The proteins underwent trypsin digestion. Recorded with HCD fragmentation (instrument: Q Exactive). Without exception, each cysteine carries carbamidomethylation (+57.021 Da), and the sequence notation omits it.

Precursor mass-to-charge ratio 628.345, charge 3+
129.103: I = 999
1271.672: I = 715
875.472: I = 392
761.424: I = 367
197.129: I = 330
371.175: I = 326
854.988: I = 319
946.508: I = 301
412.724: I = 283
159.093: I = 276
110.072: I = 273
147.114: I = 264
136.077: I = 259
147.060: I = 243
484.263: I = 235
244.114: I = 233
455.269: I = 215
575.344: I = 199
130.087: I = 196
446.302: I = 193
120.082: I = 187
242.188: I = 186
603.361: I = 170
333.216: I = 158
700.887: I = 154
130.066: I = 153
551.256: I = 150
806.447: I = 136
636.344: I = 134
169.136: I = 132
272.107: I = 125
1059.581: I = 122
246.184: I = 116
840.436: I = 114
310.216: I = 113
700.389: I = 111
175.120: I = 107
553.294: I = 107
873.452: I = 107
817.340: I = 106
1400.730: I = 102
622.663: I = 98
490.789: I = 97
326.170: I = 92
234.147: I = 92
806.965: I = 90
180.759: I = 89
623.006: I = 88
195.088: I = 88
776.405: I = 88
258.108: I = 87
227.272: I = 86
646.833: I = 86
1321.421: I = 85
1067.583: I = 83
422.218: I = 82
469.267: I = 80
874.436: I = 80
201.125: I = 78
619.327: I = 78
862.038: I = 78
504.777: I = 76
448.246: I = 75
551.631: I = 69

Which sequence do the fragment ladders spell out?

The precursor, m/z 628.345 with charge state 3+, has neutral mass 1882.013 Da.

In the y series, reading runs from the C-terminus and begins at water plus a proton (19.018):
y1 147.114: +128.096 = K
y2 246.184: +99.070 = V
y3 333.216: +87.032 = S
y4 446.302: +113.086 = L/I
y5 575.344: +129.042 = E
y6 761.424: +186.080 = W
y7 875.472: +114.048 = N
y8 946.508: +71.036 = A
y9 1059.581: +113.073 = L/I
y11 1271.672: +212.091 = a gap that fits D + P (order open)
Final y -> MH+: 611.35 = a stretch of undetermined residues

b ladder from the N-terminus, baseline proton = 1.007:
b(n) 272.107: +271.100 = a stretch of undetermined residues
b(n) 371.175: +99.068 = V
b(n) 484.263: +113.088 = L/I

Across the two ladders, b 484.263 to the complement of y 1271.672: 128.09 = K

Putting the steps together: <gap 271.100>VLK<gap 212.091>LANWELSVK. This is not a full sequence. Read L as L or I.

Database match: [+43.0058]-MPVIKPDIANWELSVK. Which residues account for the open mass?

- [+43.0058]-MP: calculated 271.099, observed 271.100
- PD: calculated 212.080, observed 212.091
Total: 1882.002 Da calculated, 1882.013 Da from the precursor.

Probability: 0.85
Fragment matches:
- y1-H2O, 129.103
- y1-NH3, 130.087
- a1, 147.060
- y1, 147.114
- imm. W, 159.093
- int PV-CO, 169.136
- int PV, 197.129
- int LS, 201.125
- int IK, 242.188
- a2, 244.114
- y2, 246.184
- b2, 272.107
- int PVI, 310.216
- y3, 333.216
- b3, 371.175
- b7++, 412.724
- y4, 446.302
- b8++, 469.267
- b4, 484.263
- b10-NH3++, 553.294
- y5, 575.344
- y11++, 636.344
- y12++, 700.389
- y12++ isotope, 700.887
- y6, 761.424
- y15++, 854.988
- y7, 875.472
- y8, 946.508
- y9, 1059.581
- y11, 1271.672